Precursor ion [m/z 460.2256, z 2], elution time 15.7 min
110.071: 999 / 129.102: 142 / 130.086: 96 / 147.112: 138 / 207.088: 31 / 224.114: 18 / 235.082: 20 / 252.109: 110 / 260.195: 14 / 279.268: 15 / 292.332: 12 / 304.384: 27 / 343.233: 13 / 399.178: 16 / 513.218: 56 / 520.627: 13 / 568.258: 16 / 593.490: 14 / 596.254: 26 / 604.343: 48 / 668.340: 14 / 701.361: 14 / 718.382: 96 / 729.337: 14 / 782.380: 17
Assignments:
m/z 147.112: y1 +K
m/z 260.195: y2 +L
m/z 668.340: y5 +FNM(+15.99)
m/z 782.380: y6 +N
m/z 252.109: b2 +HN
m/z 399.178: b3 +F
m/z 513.218: b4 +N
m/z 129.102: y1-H2O
m/z 130.086: y1-NH3
m/z 343.233: y3-CH4SO
m/z 604.343: y5-CH4SO
m/z 718.382: y6-CH4SO
m/z 235.082: b2-NH3
m/z 596.254: b5-CH4SO
m/z 224.114: a2
m/z 110.071: H immonium
Peptide: HNFNM(+15.99)LK, confident, 99%
Mods: oxidation on M5 | Calculated monoisotopic mass: 918.4382 Da | Precursor mass error: -1.7 ppm | Intensity explained: 92% | Bond coverage: 6 of 6 | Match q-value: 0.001 | Order not shown by the fragments: none

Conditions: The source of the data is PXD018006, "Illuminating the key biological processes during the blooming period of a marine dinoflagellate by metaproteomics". The sample is from Prorocentrum donghaiense. Sample conditions: material: cells (field phytoplankton); setting: coastal sea, dinoflagellate bloom area; extract: tryptic peptides, high-pH reversed-phase fraction. The peptides result from digestion with trypsin. Spectra were recorded on Q Exactive HF using HCD fragmentation.